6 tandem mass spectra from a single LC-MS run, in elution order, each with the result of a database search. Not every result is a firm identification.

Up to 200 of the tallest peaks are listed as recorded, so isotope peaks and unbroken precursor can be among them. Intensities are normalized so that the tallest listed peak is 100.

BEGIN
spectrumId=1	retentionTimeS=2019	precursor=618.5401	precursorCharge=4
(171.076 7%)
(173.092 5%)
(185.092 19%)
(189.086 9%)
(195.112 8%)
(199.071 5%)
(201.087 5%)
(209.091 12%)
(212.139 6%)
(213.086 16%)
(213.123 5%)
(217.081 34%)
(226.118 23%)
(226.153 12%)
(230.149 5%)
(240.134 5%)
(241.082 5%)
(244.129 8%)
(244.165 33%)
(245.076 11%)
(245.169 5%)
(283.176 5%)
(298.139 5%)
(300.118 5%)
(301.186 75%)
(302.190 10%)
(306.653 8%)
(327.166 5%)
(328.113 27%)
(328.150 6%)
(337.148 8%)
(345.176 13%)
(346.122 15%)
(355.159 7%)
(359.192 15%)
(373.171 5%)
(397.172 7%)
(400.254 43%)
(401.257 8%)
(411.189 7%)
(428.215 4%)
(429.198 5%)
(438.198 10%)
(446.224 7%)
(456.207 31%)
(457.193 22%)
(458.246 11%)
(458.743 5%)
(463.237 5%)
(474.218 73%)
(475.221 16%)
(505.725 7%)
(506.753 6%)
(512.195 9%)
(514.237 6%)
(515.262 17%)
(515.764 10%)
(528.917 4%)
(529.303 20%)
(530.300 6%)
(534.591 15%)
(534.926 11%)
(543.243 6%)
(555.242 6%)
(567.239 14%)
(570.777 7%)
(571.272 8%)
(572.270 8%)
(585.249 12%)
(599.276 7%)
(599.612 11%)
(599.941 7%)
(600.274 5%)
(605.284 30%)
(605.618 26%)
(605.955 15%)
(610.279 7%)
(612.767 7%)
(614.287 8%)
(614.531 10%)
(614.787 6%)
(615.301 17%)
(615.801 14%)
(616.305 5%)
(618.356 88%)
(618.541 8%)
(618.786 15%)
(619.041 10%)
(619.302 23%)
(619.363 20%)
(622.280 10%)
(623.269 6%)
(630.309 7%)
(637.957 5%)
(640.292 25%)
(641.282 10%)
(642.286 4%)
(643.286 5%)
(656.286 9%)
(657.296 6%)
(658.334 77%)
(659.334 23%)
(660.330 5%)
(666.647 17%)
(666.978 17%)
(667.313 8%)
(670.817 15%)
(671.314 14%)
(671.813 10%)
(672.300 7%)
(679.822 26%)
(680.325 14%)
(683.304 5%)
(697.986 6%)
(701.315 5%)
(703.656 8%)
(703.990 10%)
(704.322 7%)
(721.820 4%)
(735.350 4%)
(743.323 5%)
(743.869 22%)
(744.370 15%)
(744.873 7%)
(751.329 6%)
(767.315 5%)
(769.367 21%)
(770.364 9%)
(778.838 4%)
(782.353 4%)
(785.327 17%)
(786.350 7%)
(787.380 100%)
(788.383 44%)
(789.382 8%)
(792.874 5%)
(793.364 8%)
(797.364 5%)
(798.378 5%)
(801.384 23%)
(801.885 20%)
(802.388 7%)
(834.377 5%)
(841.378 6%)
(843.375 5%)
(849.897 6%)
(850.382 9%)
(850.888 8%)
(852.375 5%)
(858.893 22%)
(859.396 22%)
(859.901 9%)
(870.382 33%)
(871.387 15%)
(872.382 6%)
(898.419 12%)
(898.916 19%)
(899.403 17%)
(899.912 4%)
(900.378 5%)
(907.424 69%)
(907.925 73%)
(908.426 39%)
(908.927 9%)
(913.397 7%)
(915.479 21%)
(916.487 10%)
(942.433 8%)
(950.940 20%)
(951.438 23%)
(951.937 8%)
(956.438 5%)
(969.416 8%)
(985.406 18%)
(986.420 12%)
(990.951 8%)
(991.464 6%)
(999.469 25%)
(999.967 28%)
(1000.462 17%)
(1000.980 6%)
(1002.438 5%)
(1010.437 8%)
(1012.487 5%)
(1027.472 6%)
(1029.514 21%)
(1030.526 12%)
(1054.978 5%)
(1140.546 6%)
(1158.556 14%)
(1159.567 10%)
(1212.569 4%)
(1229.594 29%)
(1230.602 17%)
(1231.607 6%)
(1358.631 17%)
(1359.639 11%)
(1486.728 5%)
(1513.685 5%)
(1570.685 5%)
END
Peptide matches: no confident match

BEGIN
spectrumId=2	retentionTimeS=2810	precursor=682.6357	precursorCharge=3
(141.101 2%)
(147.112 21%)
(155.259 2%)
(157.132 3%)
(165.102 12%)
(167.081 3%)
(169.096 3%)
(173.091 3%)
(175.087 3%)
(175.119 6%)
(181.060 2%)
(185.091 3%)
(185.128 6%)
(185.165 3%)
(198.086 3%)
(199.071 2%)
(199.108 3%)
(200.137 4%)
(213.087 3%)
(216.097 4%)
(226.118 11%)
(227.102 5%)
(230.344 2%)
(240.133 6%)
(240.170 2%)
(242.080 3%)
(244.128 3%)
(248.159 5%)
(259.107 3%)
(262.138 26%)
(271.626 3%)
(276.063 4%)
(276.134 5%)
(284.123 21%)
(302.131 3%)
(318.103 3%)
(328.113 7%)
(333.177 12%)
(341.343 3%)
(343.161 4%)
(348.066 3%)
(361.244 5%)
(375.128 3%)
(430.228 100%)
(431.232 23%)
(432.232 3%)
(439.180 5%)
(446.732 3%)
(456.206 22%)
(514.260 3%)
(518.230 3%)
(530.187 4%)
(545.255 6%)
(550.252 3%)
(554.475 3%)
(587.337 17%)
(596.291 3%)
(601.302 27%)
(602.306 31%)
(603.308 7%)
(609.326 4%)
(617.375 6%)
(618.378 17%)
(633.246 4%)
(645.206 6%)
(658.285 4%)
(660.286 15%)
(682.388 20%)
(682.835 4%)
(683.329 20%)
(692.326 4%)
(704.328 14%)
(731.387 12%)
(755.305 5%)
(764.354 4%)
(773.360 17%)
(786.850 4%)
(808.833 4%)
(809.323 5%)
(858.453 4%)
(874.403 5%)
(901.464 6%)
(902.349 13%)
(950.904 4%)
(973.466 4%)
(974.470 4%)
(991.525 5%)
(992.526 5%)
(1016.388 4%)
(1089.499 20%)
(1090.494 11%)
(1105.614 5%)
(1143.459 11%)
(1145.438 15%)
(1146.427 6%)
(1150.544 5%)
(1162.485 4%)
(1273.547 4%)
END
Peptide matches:
1. KPDDW[Oxidation]DENEKIDDPADK: likely
Interpreted peaks:
147.112,y1
262.138,y2
333.177,y3
430.228,y4
545.255,y5
660.286,y6
773.360,y7
901.464,y8
456.206,b4
658.285,b5
902.349,b7
1016.388,b8
1145.438,b9
1273.547,b10
808.833,b13^2+
244.128,y2-H2O
786.850,y13-H2O^2+
950.904,y16-NH3^2+
439.180,b4-NH3
755.305,b6-H2O
141.101,internal PA-CO
169.096,internal PA
185.091,internal PD-CO
213.087,internal PD
284.123,internal DPA
328.113,internal PDD
530.187,internal PDDW[Oxidation]
431.232,y4 iso1
432.232,y4 iso2

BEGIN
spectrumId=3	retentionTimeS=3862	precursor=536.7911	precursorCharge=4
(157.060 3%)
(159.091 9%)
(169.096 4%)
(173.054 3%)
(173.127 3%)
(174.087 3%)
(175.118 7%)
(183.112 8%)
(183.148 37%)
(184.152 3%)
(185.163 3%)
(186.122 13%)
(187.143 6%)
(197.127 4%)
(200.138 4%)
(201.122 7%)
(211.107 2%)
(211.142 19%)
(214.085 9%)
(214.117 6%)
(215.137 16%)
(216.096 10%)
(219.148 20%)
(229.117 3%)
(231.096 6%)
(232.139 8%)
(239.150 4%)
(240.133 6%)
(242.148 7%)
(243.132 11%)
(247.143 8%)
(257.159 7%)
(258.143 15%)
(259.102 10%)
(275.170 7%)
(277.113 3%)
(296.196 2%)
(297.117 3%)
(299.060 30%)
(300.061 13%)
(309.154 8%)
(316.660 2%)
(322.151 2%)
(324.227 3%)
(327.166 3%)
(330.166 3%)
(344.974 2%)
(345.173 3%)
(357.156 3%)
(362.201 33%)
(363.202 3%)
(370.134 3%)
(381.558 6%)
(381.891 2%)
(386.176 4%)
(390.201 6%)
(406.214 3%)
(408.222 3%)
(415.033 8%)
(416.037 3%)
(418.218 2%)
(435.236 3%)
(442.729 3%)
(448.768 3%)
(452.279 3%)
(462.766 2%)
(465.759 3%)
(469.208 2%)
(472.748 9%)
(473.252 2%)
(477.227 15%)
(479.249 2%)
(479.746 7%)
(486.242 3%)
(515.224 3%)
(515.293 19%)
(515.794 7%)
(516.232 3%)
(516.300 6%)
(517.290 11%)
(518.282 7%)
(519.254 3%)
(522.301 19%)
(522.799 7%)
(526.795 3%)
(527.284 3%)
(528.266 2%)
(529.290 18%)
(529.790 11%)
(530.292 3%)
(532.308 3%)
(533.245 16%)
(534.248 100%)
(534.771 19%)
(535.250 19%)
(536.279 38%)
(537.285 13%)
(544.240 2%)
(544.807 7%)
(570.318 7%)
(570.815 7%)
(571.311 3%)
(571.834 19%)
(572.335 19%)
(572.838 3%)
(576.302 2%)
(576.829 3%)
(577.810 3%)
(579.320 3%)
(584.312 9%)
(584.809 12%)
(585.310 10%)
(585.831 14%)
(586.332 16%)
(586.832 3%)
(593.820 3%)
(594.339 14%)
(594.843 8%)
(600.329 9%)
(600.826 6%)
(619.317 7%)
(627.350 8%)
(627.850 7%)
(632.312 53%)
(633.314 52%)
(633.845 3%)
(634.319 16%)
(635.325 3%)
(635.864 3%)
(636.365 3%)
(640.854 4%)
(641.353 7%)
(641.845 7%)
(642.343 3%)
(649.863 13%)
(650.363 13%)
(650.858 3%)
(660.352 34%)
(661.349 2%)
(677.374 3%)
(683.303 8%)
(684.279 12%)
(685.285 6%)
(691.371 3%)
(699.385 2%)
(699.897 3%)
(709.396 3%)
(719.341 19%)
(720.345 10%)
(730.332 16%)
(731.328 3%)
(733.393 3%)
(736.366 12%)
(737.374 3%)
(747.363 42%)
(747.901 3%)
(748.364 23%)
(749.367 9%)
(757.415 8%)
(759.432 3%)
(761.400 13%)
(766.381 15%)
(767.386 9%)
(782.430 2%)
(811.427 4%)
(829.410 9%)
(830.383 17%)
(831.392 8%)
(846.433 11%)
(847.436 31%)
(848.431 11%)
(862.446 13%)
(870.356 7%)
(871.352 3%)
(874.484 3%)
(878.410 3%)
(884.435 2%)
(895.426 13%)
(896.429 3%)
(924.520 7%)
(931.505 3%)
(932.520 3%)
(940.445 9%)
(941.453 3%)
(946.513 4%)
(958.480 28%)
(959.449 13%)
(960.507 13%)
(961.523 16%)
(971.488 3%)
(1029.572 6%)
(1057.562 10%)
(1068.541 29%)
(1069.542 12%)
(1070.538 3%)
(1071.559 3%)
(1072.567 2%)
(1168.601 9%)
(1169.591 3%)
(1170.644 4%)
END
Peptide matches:
1. VFNRN[Deamidated]SKPIIQVNVGDSQK: probable
2. VFN[Deamidated]RNSKPIIQVNVGDSQK: unlikely
Too few site-determining ions to place the modification firmly.
Interpreted peaks under the best match:
275.170,y2
362.201,y3
477.227,y4
534.248,y5
747.363,y7
846.433,y8
247.143,b2
517.290,b4
632.312,b5
316.660,b5^2+
719.341,b6
847.436,b7
472.748,b8^2+
1057.562,b9
529.290,b9^2+
1170.644,b10
585.831,b10^2+
649.863,b11^2+
257.159,y2-H2O
258.143,y2-NH3
345.173,y3-NH3
516.232,y5-H2O
730.332,y7-NH3
576.829,b10-H2O^2+
640.854,b11-H2O^2+
641.353,b11-NH3^2+
747.901,b13-NH3^2+
219.148,a2
1029.572,a9
1072.567,parent^2+
324.227,internal PII
386.176,internal NRN[Deamidated]
418.218,internal FNR
533.245,internal FNRN[Deamidated]
363.202,y3 iso1
473.252,b8^2+ iso1
529.790,b9^2+ iso1
530.292,b9^2+ iso2
535.250,y5 iso1
586.332,b10^2+ iso1
586.832,b10^2+ iso2
650.363,b11^2+ iso1
720.345,b6 iso1
748.364,y7 iso1
749.367,y7 iso2

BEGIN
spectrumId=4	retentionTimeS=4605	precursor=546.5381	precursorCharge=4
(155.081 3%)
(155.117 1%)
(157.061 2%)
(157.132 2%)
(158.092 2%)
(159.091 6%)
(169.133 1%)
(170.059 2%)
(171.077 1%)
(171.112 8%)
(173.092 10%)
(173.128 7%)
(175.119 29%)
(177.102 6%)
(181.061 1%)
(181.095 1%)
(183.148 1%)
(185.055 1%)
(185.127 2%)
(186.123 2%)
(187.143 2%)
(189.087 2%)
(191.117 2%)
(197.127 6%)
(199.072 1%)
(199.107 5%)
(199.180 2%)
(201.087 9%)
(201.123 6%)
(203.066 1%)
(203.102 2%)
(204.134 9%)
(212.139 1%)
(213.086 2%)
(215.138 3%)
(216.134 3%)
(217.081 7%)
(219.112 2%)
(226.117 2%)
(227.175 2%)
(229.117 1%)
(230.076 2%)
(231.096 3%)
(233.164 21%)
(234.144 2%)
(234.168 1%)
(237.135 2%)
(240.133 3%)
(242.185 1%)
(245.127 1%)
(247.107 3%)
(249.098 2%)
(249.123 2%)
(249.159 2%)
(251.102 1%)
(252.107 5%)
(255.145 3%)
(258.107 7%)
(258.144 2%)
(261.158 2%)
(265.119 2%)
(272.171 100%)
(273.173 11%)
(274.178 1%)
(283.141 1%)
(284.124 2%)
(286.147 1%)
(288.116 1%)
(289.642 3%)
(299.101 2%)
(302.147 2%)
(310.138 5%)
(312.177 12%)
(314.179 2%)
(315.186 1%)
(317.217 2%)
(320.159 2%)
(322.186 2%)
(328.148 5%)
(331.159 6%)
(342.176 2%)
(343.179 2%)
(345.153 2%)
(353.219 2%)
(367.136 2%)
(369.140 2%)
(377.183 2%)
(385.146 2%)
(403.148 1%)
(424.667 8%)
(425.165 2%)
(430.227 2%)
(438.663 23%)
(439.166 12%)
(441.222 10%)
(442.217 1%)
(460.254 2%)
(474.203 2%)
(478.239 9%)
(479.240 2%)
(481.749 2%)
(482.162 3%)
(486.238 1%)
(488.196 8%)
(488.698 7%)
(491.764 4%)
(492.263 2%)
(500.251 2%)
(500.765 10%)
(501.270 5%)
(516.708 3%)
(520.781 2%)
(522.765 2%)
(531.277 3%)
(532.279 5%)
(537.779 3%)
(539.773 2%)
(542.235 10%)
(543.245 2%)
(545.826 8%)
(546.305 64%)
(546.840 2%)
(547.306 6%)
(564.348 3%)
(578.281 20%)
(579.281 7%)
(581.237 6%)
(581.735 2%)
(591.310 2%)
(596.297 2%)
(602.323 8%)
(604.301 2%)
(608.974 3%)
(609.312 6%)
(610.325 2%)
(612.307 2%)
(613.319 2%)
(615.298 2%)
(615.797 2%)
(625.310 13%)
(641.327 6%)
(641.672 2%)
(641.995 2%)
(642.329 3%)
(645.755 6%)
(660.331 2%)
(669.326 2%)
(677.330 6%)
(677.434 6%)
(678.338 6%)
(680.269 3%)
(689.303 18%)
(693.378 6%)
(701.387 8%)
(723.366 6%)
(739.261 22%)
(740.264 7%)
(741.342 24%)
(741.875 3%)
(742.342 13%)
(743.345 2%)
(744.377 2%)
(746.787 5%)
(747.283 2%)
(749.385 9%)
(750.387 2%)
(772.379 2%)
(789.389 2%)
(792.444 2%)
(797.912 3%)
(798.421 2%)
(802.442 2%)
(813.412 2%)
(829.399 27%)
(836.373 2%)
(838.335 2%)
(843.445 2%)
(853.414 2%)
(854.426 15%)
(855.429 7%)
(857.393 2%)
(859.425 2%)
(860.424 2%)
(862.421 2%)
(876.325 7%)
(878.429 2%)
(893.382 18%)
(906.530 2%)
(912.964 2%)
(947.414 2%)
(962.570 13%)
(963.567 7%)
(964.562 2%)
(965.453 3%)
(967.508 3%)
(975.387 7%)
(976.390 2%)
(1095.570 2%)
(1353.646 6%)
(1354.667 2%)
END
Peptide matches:
1. LFPTELKEEQLLYHEHR picked at isotope +1: confident
Interpreted peaks:
175.119,y1
312.177,y2
441.222,y3
578.281,y4
289.642,y4^2+
741.342,y5
854.426,y6
967.508,y7
1095.570,y8
1353.646,y10
677.330,y10^2+
797.912,y12^2+
532.279,y12^3+
912.964,y14^2+
608.974,y14^3+
641.327,y15^3+
261.158,b2
701.387,b6
158.092,y1-NH3
539.773,y8-NH3^2+
604.301,y9-NH3^2+
233.164,a2
310.138,internal PTE-H2O
328.148,internal PTE
234.168,a2 iso1
579.281,y4 iso1
609.312,y14^3+ iso1
742.342,y5 iso1
743.345,y5 iso2
855.429,y6 iso1

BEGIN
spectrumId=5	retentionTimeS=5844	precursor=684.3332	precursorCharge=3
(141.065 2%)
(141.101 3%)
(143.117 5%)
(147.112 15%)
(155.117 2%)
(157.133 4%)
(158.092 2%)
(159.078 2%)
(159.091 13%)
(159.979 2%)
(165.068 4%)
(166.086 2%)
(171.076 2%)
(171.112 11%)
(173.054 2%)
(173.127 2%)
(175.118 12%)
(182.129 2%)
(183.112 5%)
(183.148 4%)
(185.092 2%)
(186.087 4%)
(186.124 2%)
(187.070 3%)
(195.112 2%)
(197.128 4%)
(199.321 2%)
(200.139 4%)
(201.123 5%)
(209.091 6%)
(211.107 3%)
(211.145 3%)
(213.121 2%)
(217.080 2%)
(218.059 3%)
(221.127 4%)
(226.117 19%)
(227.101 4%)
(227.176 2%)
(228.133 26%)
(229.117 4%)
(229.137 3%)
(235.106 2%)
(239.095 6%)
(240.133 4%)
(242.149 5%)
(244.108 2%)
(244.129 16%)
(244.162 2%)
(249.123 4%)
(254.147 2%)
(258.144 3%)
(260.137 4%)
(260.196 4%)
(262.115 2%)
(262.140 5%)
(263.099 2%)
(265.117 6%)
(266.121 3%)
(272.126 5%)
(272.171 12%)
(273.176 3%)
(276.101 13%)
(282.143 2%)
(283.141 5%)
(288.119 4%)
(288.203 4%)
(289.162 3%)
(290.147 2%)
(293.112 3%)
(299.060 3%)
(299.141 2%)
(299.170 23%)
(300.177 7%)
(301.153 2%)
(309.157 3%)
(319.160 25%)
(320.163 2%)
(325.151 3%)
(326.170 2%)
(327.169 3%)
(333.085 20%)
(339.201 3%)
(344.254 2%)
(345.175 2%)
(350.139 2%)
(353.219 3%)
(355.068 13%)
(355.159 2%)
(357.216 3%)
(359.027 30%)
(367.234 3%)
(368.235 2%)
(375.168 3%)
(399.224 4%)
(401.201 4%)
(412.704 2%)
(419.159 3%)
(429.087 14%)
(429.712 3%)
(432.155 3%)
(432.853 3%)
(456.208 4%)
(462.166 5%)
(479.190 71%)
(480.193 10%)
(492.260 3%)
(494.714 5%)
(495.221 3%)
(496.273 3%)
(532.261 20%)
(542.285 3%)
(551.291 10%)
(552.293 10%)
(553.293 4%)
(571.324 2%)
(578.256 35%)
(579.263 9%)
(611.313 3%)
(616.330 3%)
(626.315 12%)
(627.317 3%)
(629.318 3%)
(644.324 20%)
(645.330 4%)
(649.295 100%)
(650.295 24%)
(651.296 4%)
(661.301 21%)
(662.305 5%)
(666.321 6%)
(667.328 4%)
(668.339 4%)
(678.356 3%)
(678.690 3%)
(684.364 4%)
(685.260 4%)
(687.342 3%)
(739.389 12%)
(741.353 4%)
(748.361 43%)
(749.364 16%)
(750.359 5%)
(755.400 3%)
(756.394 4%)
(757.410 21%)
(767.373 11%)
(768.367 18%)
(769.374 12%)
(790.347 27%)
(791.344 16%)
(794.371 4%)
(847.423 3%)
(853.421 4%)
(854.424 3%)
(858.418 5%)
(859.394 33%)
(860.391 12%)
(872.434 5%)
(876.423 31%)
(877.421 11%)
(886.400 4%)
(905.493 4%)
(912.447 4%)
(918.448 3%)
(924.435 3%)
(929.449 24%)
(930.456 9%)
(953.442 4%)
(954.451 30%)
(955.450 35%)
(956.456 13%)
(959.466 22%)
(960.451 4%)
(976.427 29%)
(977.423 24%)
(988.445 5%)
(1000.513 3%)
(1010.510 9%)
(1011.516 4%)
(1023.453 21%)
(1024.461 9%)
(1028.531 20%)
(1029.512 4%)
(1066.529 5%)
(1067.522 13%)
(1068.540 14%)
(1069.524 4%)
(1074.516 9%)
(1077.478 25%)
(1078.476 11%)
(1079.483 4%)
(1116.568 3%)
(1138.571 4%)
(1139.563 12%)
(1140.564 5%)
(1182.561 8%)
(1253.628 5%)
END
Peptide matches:
1. DKTEGLLDGVM[Oxidation]QVAVC[Propionamide]GTQ: likely
Interpreted peaks:
479.190,y4
578.256,y5
649.295,y6
748.361,y7
876.423,y8
1023.453,y9
244.129,b2
345.175,b3
644.324,b6
757.410,b7
872.434,b8
929.449,b9
1028.531,b10
288.119,y3-NH3
462.166,y4-NH3
858.418,y8-H2O
859.394,y8-NH3
959.466,y18-H2O^2+
226.117,b2-H2O
227.101,b2-NH3
327.169,b3-H2O
456.208,b4-H2O
626.315,b6-H2O
739.389,b7-H2O
1010.510,b10-H2O
616.330,a6
143.117,internal GL-CO
171.112,internal GL
173.054,internal DG
187.070,internal EG
200.139,internal QV-CO
201.123,internal LD-CO
227.176,internal LL
228.133,internal QV
229.117,internal LD
276.101,internal M[Oxidation]Q
299.170,internal QVA
375.168,internal VM[Oxidation]Q
399.224,internal GLLD
401.201,internal TEGL
419.159,internal DGVM[Oxidation]
229.137,internal QV iso1
480.193,y4 iso1
579.263,y5 iso1
627.317,b6-H2O iso1
645.330,b6 iso1
650.295,y6 iso1
651.296,y6 iso2
749.364,y7 iso1
860.391,y8-NH3 iso1
877.421,y8 iso1
930.456,b9 iso1
1011.516,b10-H2O iso1
1024.461,y9 iso1

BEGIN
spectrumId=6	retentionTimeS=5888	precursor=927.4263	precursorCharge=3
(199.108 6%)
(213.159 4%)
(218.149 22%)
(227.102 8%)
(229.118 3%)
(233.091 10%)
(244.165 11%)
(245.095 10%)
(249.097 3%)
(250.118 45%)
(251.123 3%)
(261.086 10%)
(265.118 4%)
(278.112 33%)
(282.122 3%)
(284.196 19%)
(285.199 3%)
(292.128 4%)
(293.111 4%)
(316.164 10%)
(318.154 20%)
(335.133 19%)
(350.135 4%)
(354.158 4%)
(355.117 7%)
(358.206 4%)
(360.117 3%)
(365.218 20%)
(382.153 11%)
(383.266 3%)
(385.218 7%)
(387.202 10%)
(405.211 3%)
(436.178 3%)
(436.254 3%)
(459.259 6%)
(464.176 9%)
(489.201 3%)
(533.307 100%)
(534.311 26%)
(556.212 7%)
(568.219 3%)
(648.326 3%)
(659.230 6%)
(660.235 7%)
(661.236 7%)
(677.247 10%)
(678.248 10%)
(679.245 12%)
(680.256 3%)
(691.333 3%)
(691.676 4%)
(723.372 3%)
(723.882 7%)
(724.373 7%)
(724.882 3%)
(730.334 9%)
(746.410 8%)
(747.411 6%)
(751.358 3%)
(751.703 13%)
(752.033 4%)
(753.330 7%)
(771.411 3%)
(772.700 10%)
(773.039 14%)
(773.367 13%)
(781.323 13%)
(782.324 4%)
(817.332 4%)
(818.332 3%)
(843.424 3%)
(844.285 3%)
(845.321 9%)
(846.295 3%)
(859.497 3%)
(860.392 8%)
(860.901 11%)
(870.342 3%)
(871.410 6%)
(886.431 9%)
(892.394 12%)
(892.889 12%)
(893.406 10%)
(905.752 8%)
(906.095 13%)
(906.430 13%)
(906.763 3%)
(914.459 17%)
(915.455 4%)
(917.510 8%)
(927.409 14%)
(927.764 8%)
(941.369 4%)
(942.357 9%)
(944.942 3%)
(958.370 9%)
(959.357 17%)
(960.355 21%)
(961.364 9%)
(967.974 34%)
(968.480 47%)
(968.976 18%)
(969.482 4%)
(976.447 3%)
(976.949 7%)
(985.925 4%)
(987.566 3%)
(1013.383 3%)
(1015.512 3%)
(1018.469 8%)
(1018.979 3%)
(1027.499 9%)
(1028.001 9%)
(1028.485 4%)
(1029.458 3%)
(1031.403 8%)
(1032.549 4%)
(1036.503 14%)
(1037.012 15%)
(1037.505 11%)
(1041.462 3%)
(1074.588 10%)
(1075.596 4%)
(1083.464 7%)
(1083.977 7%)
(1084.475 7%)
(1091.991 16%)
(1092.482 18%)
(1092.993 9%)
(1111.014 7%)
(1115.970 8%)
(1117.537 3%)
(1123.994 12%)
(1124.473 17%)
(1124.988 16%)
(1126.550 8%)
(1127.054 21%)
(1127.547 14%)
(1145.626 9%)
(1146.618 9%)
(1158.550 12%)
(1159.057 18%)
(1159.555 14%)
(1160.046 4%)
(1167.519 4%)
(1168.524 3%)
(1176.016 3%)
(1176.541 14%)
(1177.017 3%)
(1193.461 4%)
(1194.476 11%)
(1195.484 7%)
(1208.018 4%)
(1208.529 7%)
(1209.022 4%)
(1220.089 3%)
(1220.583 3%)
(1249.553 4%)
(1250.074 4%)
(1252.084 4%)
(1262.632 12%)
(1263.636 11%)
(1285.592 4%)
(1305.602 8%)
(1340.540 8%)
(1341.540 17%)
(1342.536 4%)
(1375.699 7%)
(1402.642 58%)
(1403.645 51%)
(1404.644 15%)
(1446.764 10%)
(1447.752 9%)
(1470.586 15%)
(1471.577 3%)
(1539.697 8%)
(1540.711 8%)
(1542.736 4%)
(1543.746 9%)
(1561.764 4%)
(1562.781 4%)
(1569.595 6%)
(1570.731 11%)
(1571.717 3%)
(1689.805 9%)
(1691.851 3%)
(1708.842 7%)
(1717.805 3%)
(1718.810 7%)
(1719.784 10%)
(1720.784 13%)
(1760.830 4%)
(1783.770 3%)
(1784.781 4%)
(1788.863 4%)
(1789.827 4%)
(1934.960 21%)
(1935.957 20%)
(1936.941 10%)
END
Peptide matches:
1. NYGEPM[Oxidation]HPEFDALTEDRLDPAFAK picked at isotope +1: confident
Interpreted peaks:
218.149,y2
365.218,y3
436.254,y4
533.307,y5
648.326,y6
917.510,y8
459.259,y8^2+
1032.549,y9
1262.632,y11
1375.699,y12
1446.764,y13
723.882,y13^2+
1561.764,y14
1708.842,y15
1934.960,y17
967.974,y17^2+
1036.503,y18^2+
1158.550,y20^2+
278.112,b2
335.133,b3
464.176,b4
845.321,b7
942.357,b8
1123.994,b19^2+
1208.018,b21^2+
1015.512,y9-NH3
1543.746,y14-H2O
1027.499,y18-H2O^2+
1126.550,y20-CH4SO^2+
261.086,b2-NH3
781.323,b7-CH4SO
1340.540,b12-CH4SO
250.118,a2
436.178,a4
905.752,parent-CH4SO^3+
316.164,internal PAF
350.135,internal YGE
382.153,internal PM[Oxidation]H
385.218,internal DRL
387.202,internal PAFA
251.123,a2 iso1
534.311,y5 iso1
782.324,b7-CH4SO iso1
968.480,y17^2+ iso1
968.976,y17^2+ iso2
969.482,y17^2+ iso3
1028.001,y18-H2O^2+ iso1
1037.012,y18^2+ iso1
1037.505,y18^2+ iso2
1127.054,y20-CH4SO^2+ iso1
1127.547,y20-CH4SO^2+ iso2
1159.057,y20^2+ iso1
1159.555,y20^2+ iso2
1208.529,b21^2+ iso1
1209.022,b21^2+ iso2
1263.636,y11 iso1
1341.540,b12-CH4SO iso1
1342.536,b12-CH4SO iso2
1562.781,y14 iso1
1935.957,y17 iso1

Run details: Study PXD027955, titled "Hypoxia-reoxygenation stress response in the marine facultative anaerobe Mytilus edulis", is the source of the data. Sample from Mytilus edulis. Sample details: material: digestive gland mitochondria; extract: phosphoprotein enrichment; treatment: normoxic control. The protease used was trypsin. For these measurements the instrument was Q Exactive.